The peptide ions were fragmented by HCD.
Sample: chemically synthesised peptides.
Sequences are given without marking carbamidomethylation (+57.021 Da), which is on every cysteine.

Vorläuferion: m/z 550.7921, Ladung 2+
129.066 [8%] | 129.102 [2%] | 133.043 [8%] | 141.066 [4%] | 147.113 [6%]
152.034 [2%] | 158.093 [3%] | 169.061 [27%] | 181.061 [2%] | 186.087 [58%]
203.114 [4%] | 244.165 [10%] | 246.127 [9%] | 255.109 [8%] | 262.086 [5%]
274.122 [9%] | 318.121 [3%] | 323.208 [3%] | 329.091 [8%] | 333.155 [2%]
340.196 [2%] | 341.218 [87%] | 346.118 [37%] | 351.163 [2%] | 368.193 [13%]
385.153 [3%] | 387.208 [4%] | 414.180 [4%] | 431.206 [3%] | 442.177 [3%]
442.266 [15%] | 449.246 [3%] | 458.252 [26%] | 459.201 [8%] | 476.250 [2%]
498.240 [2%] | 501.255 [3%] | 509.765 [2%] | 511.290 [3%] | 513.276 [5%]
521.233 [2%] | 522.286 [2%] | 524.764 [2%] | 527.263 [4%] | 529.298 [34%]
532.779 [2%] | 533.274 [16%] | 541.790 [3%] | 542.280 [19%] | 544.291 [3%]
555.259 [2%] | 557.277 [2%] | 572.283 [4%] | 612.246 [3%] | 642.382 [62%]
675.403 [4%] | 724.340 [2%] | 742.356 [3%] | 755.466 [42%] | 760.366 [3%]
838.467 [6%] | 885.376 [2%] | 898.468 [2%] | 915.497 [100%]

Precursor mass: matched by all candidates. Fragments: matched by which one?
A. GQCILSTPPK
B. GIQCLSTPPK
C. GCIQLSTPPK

Answer: A

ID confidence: confident, 99%
Peak identities: [(129.10, "y1-18"), (133.04, "Imm-C(cam)"), (147.11, "y1"), (158.09, "a2"), (169.06, "b2-17"), (186.09, "b2"), (244.17, "y2"), (246.13, "int. CI-28"), (274.12, "int. CI"), (318.12, "a3"), (323.21, "y3-18"), (329.09, "b3-17"), (341.22, "y3"), (346.12, "b3"), (387.21, "int. CIL"), (431.21, "a4"), (442.18, "b4-17"), (442.27, "y4"), (449.25, "y8-18(2+)"), (458.25, "y8(2+)"), (459.20, "b4"), (511.29, "y5-18"), (513.28, "y9-18(2+)"), (522.29, "y9(2+)"), (529.30, "y5"), (541.79, "p-18(2+)"), (542.28, "p-17(2+)"), (544.29, "a5"), (555.26, "b5-17"), (572.28, "b5"), (642.38, "y6"), (742.36, "b7-18"), (755.47, "y7"), (760.37, "b7"), (898.47, "y8-17"), (915.50, "y8")]